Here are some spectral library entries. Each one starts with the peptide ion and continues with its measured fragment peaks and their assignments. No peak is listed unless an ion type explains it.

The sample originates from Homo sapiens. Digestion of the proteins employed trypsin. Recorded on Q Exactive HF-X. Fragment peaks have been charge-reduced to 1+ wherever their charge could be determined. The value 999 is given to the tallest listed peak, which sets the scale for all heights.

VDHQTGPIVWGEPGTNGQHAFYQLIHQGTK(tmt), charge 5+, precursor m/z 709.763
- 101.071, 76 <Imm-Q>
- 110.071, 733 <Imm-H>
- 136.076, 76 <Imm-Y>
- 155.082, 86 <internal-GP>
- 159.092, 999 <Imm-W>
- 209.104, 65 <internal-HA>
- 230.171, 171 <intact tag>
- 244.109, 151 <internal-WG>
- 251.151, 51 <internal-IH>
- 253.094, 55 <internal-DH>
- 256.130, 54 <internal-TGP>
- 266.126, 234 <internal-HQ>
- 292.130, 68 <internal-YQ>
- 334.152, 53 <b(3)-H2O+>
- 352.163, 222 <b(3)+>
- 373.152, 47 <internal-WGE>
- 376.277, 164 <y(1)+>
- 477.325, 120 <y(2)+>
- 480.221, 188 <b(4)+>
- 534.346, 705 <y(3)+>
- 563.259, 63 <b(5)-H2O+>
- 581.270, 79 <b(5)+>
- 620.281, 108 <b(6)-H2O+>
- 638.291, 329 <b(6)+>
- 644.395, 116 <y(4)-H2O+>
- 645.378, 163 <y(4)-NH3+>
- 662.405, 535 <y(4)+>
- 735.345, 129 <b(7)+>
- 799.464, 790 <y(5)+>
- 820.433, 225 <a(8)+>
- 848.429, 324 <b(8)+>
- 912.549, 152 <y(6)+>
- 919.502, 48 <a(9)+>
- 947.497, 169 <b(9)+>
- 1025.635, 65 <y(7)+>
- 1316.754, 59 <y(9)+>
- 1463.828, 84 <y(10)+>
- 1534.862, 93 <y(11)+>
- 1671.922, 143 <y(12)+>
- 2208.149, 82 <y(18)-H2O+>
- 2226.167, 168 <y(18)+>
ID confidence: 99%

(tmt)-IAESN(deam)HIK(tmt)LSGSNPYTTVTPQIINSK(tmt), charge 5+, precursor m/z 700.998
- 101.071, 45 <Imm-Q>
- 110.072, 111 <Imm-H>
- 136.076, 51 <Imm-Y>
- 198.124, 39 <internal-PQ-CO>
- 201.124, 38 <internal-LS>
- 226.119, 251 <internal-PQ>
- 230.171, 264 <intact tag>
- 339.204, 69 <internal-PQI>
- 343.255, 37 <b(1)+>
- 376.277, 189 <y(1)+>
- 463.309, 196 <y(2)+>
- 577.353, 432 <y(3)+>
- 745.395, 102 <b(5)+>
- 803.522, 74 <y(5)+>
- 854.460, 38 <a(6)+>
- 882.454, 105 <b(6)+>
- 995.534, 41 <b(7)+>
- 1028.634, 46 <y(7)+>
- 1352.798, 129 <b(8)+>
- 1465.881, 102 <b(9)+>
- 1552.913, 45 <b(10)+>
- 1678.962, 74 <b(12)-H2O+>
- 1696.971, 87 <b(12)+>
- 1783.017, 70 <a(13)+>
- 1792.998, 198 <b(13)-H2O+>
- 1811.012, 999 <b(13)+>
- 1908.065, 228 <b(14)+>
- 2043.132, 234 <a(15)+>
- 2071.128, 190 <b(15)+>
- 2154.165, 182 <b(16)-H2O+>
- 2172.175, 39 <b(16)+>
ID confidence: 95%

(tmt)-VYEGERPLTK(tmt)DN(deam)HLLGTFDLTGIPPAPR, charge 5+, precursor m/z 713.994
- 102.055, 20 <Imm-E>
- 110.072, 100 <Imm-H>
- 120.081, 130 <Imm-F>
- 136.076, 50 <Imm-Y>
- 159.077, 22 <internal-GT>
- 169.098, 22 <internal-PA>
- 175.119, 75 <y(1)+>
- 195.113, 26 <internal-PP>
- 220.635, 39 <y(4)++>
- 230.171, 262 <intact tag>
- 255.146, 80 <y(2)-NH3+>
- 266.152, 51 <internal-PPA>
- 272.173, 47 <y(2)+>
- 301.245, 32 <a(1)+>
- 329.240, 60 <b(1)+>
- 343.210, 35 <y(3)+>
- 440.264, 254 <y(4)+>
- 520.290, 77 <y(5)-NH3+>
- 537.316, 999 <y(5)+>
- 707.422, 121 <y(7)+>
- 808.470, 61 <y(8)+>
- 963.512, 37 <b(6)+>
- 1746.986, 262 <b(11)+>
- 1844.993, 34 <b(12)-NH3+>
- 1862.013, 828 <b(12)+>
- 1971.075, 73 <a(13)+>
- 1981.056, 42 <b(13)-H2O+>
- 1999.071, 450 <b(13)+>
- 2084.160, 75 <a(14)+>
- 2112.156, 184 <b(14)+>
- 2225.243, 133 <b(15)+>
- 2282.264, 92 <b(16)+>
- 2365.300, 147 <b(17)-H2O+>
- 2383.309, 44 <b(17)+>
- 2530.380, 29 <b(18)+>
- 2627.394, 123 <b(19)-H2O+>
- 2645.406, 610 <b(19)+>
- 2841.527, 36 <b(21)-H2O+>
- 2916.566, 30 <b(22)+>
ID confidence: 95%

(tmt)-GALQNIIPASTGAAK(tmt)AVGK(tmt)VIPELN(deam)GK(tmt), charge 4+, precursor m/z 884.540
- 101.071, 73 <Imm-Q>
- 102.055, 59 <Imm-E>
- 228.135, 55 <internal-AVG>
- 230.171, 999 <intact tag>
- 358.230, 171 <b(2)+>
- 376.277, 210 <y(1)+>
- 433.298, 707 <y(2)+>
- 471.316, 202 <b(3)+>
- 548.325, 224 <y(3)+>
- 599.373, 293 <b(4)+>
- 661.410, 87 <y(4)+>
- 713.417, 637 <b(5)+>
- 798.505, 83 <a(6)+>
- 826.501, 348 <b(6)+>
- 887.506, 466 <y(6)+>
- 939.586, 262 <b(7)+>
- 1000.589, 60 <y(7)+>
- 1194.699, 177 <b(10)+>
- 2436.499, 188 <b(19)+>
- 2535.568, 290 <b(20)+>
- 2648.654, 321 <b(21)+>
ID confidence: 99%